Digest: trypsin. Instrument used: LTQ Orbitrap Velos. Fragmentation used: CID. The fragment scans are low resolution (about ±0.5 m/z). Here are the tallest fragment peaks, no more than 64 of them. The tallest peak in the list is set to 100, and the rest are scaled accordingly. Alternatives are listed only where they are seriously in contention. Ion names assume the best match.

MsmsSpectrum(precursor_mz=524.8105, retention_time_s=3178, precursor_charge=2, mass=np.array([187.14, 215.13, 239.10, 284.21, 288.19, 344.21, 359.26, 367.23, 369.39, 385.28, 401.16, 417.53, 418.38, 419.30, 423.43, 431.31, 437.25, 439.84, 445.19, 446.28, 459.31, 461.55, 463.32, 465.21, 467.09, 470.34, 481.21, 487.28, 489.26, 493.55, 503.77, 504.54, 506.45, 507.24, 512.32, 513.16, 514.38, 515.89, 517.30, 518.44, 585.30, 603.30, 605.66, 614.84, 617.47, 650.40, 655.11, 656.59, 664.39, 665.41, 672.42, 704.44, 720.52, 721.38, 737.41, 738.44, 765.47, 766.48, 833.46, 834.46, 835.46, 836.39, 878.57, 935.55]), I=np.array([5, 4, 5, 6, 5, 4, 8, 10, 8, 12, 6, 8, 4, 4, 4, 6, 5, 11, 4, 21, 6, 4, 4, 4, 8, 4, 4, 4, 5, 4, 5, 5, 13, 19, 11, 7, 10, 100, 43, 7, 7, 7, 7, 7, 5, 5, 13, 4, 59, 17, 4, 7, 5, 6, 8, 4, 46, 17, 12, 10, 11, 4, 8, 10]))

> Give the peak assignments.
parent-H2O++ (515.89); y(6) (664.39); y(7) (765.47); y(5) (517.30); y(4) (446.28); y(7) isotope (766.48); y(6) isotope (665.41); b(4) (385.28); y(8)++ (439.84); b(4)-H2O (367.23); b(5)-H2O (514.38); y(9) (935.55); y(3) (359.26); y(8) (878.57); b(6)-H2O (585.30); y(5) isotope (518.44); b(6) (603.30); b(3) (284.21); y(2) (288.19); b(7)-H2O (672.42)

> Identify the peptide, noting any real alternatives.
IGLTFASALR
Posterior probability: 99%